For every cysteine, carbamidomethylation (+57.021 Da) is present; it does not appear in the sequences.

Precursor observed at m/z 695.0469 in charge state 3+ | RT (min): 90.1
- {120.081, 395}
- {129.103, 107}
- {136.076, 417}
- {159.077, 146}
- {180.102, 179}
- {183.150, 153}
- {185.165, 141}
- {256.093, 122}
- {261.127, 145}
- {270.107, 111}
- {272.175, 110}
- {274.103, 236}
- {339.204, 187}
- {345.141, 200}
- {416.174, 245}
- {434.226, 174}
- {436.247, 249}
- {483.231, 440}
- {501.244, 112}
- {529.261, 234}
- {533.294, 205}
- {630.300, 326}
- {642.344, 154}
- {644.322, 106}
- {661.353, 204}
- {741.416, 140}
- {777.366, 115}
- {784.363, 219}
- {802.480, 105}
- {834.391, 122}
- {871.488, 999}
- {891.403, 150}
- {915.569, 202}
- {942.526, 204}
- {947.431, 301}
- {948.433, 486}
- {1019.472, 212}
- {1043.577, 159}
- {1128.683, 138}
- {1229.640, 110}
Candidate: ASDAAIIVIDATAPIQVGTEK (prob. 99%)
Modifications: none
Chemical formula: C91H155N23O32
Error: -0.9 ppm
Share of listed intensity explained: 50%
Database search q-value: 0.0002
Precursor neutral mass: 2082.119 Da
Residues whose order the peaks leave open: A1-S2, D10-A11, P14-I15, G18-K21
Interpreted peaks: y4 (434.226) | y5 (533.294) | y6 (661.353) | y8 (871.488) | y8++ (436.247) | y9 (942.526) | y10 (1043.577) | y12 (1229.640) | b2 (159.077) | b3 (274.103) | b4 (345.141) | b5 (416.174) | b6 (529.261) | b7 (642.344) | b8 (741.416) | y1-H2O (129.103) | y3-H2O++ (180.102) | y6-NH3 (644.322) | b3-H2O (256.093) | int. PIQ (339.204)

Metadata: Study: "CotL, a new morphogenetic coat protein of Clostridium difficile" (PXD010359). The analysed material came from Clostridioides difficile 630. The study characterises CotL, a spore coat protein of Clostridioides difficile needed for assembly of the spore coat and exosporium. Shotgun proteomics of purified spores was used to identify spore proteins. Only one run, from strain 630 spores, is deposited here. Recorded for this sample: strain: 630; material: spores; extract: total spore proteins, urea 8 M. Protease: trypsin. The measurements used Q Exactive HF as the mass spectrometer and HCD for fragmentation.